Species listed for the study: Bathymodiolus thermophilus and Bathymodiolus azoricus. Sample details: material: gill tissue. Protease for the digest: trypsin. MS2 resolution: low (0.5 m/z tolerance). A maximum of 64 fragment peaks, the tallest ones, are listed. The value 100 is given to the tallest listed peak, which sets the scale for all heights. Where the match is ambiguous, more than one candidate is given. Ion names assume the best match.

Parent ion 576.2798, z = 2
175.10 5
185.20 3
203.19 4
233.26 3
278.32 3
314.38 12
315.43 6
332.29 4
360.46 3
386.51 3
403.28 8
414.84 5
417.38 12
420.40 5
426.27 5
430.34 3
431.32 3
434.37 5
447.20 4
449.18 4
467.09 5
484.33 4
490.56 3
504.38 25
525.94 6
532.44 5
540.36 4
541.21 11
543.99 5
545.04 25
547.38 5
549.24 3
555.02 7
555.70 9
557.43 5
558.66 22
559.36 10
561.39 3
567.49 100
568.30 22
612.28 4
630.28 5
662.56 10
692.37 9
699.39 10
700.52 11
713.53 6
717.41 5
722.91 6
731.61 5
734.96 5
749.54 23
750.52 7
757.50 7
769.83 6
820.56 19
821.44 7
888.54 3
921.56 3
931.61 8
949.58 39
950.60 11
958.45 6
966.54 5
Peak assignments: 185.20 b2-H2O, 203.19 b2, 314.38 b3-H2O, 332.29 b3, 360.46 y3, 403.28 b4, 417.38 y4, 504.38 y5, 557.43 y6-H2O, 559.36 b6-H2O, 567.49 prec-H2O++, 662.56 y7, 717.41 b8-H2O, 749.54 y8, 750.52 y8 13C, 820.56 y9, 821.44 y9 13C, 888.54 b10-H2O, 931.61 y10-H2O, 949.58 y10, 950.60 y10 13C
What it could be: {"TTEASSASGNVK": "99%"}
Chemical formula: C45H78N14O21 | Theoretical neutral mass: 1150.5466 Da | Mass error: -1.3 ppm | Share of listed intensity explained: 53% | Cleavages seen: 7 of 11 | Neutral mass: 1150.545 Da